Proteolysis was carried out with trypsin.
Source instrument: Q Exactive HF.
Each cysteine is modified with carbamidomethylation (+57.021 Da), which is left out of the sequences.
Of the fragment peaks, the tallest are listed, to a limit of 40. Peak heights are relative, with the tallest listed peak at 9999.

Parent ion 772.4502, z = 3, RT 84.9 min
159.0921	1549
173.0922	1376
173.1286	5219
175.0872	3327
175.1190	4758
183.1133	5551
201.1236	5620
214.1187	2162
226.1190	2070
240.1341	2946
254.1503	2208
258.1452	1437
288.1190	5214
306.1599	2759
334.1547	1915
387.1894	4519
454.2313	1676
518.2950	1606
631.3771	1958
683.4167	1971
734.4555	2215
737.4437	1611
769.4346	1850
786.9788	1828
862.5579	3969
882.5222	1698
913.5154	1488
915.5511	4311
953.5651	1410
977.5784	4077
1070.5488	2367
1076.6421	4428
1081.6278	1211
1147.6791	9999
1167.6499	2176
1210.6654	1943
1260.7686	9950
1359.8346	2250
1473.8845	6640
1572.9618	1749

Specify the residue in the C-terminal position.
Arginine, symbol R.

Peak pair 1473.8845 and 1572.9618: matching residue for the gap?
Peak-to-peak difference 99.0773; matches valine (V), residue mass 99.0684.

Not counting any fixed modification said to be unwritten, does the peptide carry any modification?
No, none.

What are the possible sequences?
{"VTADVGSLVNVLAVDKSVLLFR": "99%"}

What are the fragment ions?
  175.12 y1
  734.46 y6
  862.56 y7
  977.58 y8
  1076.64 y9
  1147.68 y10
  1260.77 y11
  1359.83 y12
  1473.88 y13
  737.44 y13^2
  1572.96 y14
  786.98 y14^2
  915.55 y17^2
  201.12 b2
  387.19 b4
  183.11 b2-H2O
  254.15 b3-H2O
  173.13 a2
  173.09 internal TA
  214.12 internal VN
  240.13 internal GSL-H2O
  258.15 internal GSL
  288.12 internal TAD